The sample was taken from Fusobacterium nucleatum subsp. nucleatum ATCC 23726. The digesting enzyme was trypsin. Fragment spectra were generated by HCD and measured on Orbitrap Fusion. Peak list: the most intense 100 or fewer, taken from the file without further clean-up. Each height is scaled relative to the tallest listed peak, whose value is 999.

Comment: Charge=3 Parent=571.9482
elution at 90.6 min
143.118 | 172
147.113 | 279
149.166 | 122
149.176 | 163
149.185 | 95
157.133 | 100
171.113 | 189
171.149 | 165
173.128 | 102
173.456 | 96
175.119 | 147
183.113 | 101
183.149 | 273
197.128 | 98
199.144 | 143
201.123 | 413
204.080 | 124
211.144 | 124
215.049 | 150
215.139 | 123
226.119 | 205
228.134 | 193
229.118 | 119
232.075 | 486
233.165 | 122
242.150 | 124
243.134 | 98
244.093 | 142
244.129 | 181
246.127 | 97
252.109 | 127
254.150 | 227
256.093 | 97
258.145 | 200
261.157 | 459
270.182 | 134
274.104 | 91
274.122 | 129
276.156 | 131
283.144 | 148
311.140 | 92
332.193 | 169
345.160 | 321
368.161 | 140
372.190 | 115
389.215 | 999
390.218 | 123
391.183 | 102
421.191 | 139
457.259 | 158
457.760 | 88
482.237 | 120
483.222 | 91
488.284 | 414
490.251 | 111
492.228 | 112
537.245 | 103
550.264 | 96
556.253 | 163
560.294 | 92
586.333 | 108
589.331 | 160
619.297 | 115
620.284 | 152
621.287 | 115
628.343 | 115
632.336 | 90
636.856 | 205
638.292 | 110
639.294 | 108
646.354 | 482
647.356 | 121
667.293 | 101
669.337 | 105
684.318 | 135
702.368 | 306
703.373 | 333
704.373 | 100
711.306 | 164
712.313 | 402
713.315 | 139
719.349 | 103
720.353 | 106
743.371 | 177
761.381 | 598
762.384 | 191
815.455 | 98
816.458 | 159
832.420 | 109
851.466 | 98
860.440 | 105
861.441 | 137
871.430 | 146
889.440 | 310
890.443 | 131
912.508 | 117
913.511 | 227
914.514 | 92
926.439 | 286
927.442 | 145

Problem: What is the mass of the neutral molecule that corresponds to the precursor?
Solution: The expression (m/z − 1.00728) × 3 evaluates to 1712.823 Da.

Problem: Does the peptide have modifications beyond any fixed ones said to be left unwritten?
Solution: Yes: carbamidomethylation on C2.

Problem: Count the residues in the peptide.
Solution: Residues: 17.

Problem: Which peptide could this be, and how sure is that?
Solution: AC[+57.0215]LFYGLGADGTVGANK
ID confidence: very strong
Runners-up: n/a

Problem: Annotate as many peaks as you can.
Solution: 147.113 [y1], 204.080 [a2], 228.134 [int. GLG], 232.075 [b2], 242.150 [int. LGA], 244.093 [int. GAD], 244.129 [y2-17], 256.093 [int. DGT-18], 258.145 [int. GTV], 261.157 [y2], 274.104 [int. DGT], 332.193 [y3], 345.160 [b3], 368.161 [int. FYG], 372.190 [y4-17], 389.215 [y4], 390.218 [y4 13C], 421.191 [int. C[+57.0215]LF], 488.284 [y5], 492.228 [b4], 589.331 [y6], 628.343 [y7-18], 646.354 [y7], 647.356 [y7 13C], 684.318 [a6], 712.313 [b6], 713.315 [b6 13C], 743.371 [y8-18], 761.381 [y8], 762.384 [y8 13C], 832.420 [y9], 871.430 [y10-18], 889.440 [y10], 890.443 [y10 13C]
Probably co-isolated: GGHVDATVLGALEVDEK, charge 3, m/z 570.63; its peaks: 252.109 [b3], 276.156 [y2], 391.183 [y3], 490.251 [y4], 537.245 [b6], 619.297 [y5], 638.292 [b7], 860.440 [y8]